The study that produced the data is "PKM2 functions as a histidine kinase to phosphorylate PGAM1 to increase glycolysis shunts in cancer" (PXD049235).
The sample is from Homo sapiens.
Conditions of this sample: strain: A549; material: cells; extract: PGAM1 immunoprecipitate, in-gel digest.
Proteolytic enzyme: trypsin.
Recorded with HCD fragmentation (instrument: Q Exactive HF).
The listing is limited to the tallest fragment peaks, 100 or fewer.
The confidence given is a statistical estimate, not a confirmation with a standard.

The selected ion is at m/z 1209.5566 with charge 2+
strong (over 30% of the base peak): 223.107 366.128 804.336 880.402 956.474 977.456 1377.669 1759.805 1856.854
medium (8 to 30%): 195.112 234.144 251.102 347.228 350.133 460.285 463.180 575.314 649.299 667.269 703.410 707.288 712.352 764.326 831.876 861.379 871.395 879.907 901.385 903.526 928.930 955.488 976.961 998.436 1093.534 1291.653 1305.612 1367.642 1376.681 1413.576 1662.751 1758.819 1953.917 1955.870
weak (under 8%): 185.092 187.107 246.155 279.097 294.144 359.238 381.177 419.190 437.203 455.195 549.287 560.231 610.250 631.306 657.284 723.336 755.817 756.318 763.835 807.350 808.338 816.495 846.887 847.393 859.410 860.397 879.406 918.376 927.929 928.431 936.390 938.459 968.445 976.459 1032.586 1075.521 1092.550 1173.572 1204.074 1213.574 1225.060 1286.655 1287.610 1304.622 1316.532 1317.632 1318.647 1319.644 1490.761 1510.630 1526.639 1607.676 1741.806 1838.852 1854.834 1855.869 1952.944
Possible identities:
1. SYDVPPPPMEPDHPFYSN[Deamidated]ISK [98%]
PTMs: deamidation on N18
Monoisotopic mass: 2417.0886 Da
Error: +4.2 ppm
Intensity explained: 51%
Observed mass: 2417.099 Da
Order not fixed by the main ion series: S1-Y2, P8-E10, P11-D12, S17-N18, S20-K21
What each peak is:
195.112  internal-PP
223.107  a2
234.144  y2
251.102  b2
279.097  internal-YD
347.228  y3
366.128  b3
455.195  internal-PPME
549.287  y5
610.250  internal-PFYSN[Deamidated]
649.299  internal-PPPPME
712.352  y6
723.336  internal-PFYSN[Deamidated]I
831.876  y14 2+
859.410  y7
871.395  y15-H2O 2+
880.402  y15 2+
928.930  y16 2+
938.459  y8-H2O
956.474  y8
968.445  y17-H2O 2+
977.456  y17 2+
1075.521  y9-H2O
1093.534  y9
1287.610  y11-H2O
1305.612  y11
1662.751  y14
1741.806  y15-H2O
1759.805  y15
1838.852  y16-H2O
1856.854  y16
1953.917  y17